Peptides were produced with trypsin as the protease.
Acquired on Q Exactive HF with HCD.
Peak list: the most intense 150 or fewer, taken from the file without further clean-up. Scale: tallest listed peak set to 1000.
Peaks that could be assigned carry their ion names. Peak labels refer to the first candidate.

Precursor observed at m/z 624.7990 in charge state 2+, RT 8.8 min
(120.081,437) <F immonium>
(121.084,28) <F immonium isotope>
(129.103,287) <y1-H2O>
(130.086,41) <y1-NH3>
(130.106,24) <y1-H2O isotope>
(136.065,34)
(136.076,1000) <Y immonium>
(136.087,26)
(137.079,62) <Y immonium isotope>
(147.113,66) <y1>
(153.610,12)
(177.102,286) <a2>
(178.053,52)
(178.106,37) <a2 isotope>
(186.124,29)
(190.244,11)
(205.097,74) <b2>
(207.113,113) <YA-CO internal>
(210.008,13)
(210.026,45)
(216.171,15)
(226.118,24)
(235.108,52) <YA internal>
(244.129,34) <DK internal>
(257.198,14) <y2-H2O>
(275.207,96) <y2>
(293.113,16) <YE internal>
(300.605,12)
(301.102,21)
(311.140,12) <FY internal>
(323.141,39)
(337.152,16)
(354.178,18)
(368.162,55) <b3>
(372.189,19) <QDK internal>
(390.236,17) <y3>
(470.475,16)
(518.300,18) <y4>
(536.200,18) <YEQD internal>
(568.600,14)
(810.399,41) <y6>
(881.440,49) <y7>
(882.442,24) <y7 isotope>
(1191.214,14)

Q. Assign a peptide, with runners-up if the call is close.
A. GFYAYEQDKK
Estimated confidence: 99%

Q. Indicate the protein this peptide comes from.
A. Fatty acid oxidation complex subunit alpha (fadB, A0AAE9TFL4, Aeromonas caviae), residues 589 to 598 (shared; other genes: 2).

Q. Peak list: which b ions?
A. b2 and b3.

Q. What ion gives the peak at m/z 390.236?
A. The m/z 390.236 peak is y3, meaning the last 3 residues (DKK), charge 1+.

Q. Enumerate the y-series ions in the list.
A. y1, y2, y3, y4, y6 and y7.